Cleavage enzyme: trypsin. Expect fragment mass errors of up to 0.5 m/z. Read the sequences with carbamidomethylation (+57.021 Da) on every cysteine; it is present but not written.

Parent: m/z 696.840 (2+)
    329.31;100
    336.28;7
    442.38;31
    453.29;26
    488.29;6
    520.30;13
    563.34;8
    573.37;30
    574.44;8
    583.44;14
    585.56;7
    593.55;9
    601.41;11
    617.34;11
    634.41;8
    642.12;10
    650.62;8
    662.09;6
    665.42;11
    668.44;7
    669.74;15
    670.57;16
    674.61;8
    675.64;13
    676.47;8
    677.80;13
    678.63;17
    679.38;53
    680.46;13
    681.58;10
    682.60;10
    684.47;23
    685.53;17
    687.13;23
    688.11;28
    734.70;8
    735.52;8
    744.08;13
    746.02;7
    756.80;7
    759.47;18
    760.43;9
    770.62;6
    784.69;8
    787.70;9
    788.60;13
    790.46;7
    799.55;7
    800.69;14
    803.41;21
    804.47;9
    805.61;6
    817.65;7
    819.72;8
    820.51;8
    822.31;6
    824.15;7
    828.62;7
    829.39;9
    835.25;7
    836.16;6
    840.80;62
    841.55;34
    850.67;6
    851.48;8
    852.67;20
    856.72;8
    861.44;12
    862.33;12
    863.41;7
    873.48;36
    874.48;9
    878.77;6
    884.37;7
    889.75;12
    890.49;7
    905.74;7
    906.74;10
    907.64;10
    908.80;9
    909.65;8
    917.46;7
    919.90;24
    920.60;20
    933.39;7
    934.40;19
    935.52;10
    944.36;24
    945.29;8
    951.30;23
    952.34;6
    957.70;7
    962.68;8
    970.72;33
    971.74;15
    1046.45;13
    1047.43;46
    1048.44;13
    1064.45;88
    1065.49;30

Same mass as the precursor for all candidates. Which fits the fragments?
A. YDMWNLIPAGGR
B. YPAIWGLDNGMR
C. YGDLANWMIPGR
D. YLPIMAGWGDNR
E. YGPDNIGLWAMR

Option C. In terms of matched b and y ions, the counts are 0 for A, 1 for B, 12 for C, 3 for D and 2 for E.

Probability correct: 99%
Marked peaks: 329.31 y3 | 442.38 y4 | 573.37 y5 | 759.47 y6 | 873.48 y7 | 944.36 y8 | 336.28 b3 | 520.30 b5 | 634.41 b6 | 951.30 b8 | 1064.45 b9 | 617.34 b6-NH3 | 803.41 b7-NH3 | 933.39 b8-H2O | 934.40 b8-NH3 | 1046.45 b9-H2O | 688.11 p-H2O++ | 574.44 y5 iso1 | 760.43 y6 iso1 | 804.47 b7-NH3 iso1 | 874.48 y7 iso1 | 935.52 b8-NH3 iso1 | 945.29 y8 iso1 | 952.34 b8 iso1 | 1065.49 b9 iso1